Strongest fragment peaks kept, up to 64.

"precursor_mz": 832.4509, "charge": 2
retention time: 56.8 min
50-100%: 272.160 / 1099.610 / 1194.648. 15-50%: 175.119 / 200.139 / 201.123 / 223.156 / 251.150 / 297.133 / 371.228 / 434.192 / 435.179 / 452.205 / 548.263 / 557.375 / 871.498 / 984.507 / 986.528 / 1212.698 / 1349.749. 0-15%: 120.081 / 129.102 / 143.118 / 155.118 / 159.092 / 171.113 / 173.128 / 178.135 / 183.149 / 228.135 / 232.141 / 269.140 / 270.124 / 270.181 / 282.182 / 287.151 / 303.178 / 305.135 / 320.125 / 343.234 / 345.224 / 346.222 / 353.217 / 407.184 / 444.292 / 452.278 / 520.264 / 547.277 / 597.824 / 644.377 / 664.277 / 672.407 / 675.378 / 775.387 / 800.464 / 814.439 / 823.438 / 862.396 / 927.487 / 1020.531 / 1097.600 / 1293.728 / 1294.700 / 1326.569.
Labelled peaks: internal-LG-CO = 143.118; imm(W) = 159.092; internal-LG = 171.113; y1 = 175.119; internal-HI-CO = 223.156; y2 = 232.141; internal-HI = 251.150; internal-VLG = 270.181; a2 = 287.151; b2-H2O = 297.133; y3 = 345.224; b3-H2O = 434.192; b3-NH3 = 435.179; y4 = 444.292; b3 = 452.205; b4-H2O = 547.277; b4-NH3 = 548.263; y5 = 557.375; y6 = 672.407; y12++ = 675.378; b6-H2O = 775.387; y7 = 800.464; parent-H2O++ = 823.438; y8 = 871.498; y9 = 986.528; y10 = 1099.610; y11 = 1212.698; y12 = 1349.749
Peptide candidates:
#1 QWHIIDAQDIVLGR - very strong
Chemical formula: C75H118N22O21 | Intensity explained: 52% | Cleavages seen: 12 of 13 | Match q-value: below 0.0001 | Observed mass: 1662.887 Da | Order taken from the database: Q1-W2
Probably co-isolated: TVAVVPLGGPEGALLDR/2 at m/z 832.48, with b2 = 201.123; b3 = 272.160; b4 = 371.228; y6 = 644.377; y9 = 927.487; y10 = 984.507; y11 = 1097.600; y12 = 1194.648

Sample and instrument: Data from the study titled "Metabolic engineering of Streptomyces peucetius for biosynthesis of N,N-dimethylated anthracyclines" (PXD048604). Sample source (organism): Streptomyces peucetius subsp. caesius. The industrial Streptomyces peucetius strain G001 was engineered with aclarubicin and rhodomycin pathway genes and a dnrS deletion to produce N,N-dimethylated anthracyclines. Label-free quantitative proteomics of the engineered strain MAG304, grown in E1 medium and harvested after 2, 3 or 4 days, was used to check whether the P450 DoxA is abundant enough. Proteolysis was carried out with trypsin. MS/MS on Q Exactive HF, fragmentation by HCD.